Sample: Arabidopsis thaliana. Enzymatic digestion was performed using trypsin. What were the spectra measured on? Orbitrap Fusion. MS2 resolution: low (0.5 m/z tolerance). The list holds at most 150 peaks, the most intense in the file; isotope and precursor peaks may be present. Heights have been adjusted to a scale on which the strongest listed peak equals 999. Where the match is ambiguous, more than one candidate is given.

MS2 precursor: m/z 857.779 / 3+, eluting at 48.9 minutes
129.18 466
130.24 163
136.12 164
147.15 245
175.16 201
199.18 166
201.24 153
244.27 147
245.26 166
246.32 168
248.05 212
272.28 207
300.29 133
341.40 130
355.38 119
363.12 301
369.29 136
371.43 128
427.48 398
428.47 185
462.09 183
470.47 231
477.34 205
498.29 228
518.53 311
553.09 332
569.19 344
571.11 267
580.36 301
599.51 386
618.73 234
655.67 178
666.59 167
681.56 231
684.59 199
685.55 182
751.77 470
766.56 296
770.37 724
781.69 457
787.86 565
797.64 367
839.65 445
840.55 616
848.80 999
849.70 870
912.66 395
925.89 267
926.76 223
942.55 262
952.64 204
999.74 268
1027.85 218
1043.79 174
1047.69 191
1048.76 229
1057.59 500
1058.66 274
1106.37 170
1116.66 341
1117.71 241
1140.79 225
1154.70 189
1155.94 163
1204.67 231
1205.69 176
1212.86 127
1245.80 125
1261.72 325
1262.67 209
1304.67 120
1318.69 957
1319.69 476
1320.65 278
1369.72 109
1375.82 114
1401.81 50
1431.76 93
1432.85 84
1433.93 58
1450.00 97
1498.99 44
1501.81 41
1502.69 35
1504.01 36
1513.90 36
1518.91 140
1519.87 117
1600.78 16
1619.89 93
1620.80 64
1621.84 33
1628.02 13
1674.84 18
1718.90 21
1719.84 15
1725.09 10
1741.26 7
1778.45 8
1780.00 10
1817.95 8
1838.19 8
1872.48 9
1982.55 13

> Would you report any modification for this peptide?
Yes, report carbamidomethylation on C18.

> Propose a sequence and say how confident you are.
1. RVKPTTAVVTSLGGFDTC[+57.0215]YSGQVK (0.99)

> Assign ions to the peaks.
129.18 → a1 or y1-H2O
136.12 → immonium Y
147.15 → y1
246.32 → y2
341.40 → y6++
427.48 → b8++
518.53 → y5
571.11 → b11++
618.73 → b12-H2O++
666.59 → b6-NH3
681.56 → y6
684.59 → b14++
942.55 → y8
952.64 → b9
1027.85 → b19++
1057.59 → y9
1058.66 → y9 iso1
1140.79 → b11
1154.70 → b22-H2O++
1204.67 → y10
1205.69 → y10 iso1
1261.72 → y11
1262.67 → y11 iso1
1318.69 → y12
1319.69 → y12 iso1
1431.76 → y13
1432.85 → y13 iso1
1501.81 → y14-NH3
1502.69 → y14-NH3 iso1
1518.91 → y14
1519.87 → y14 iso1
1619.89 → y15
1620.80 → y15 iso1
1718.90 → y16
1719.84 → y16 iso1
1817.95 → y17

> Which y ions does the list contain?
y1, y2, y5, y6, y8, y9, y10, y11, y12, y13, y14, y15, y16 and y17.

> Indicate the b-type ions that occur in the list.
b8, b9, b11, b14 and b19.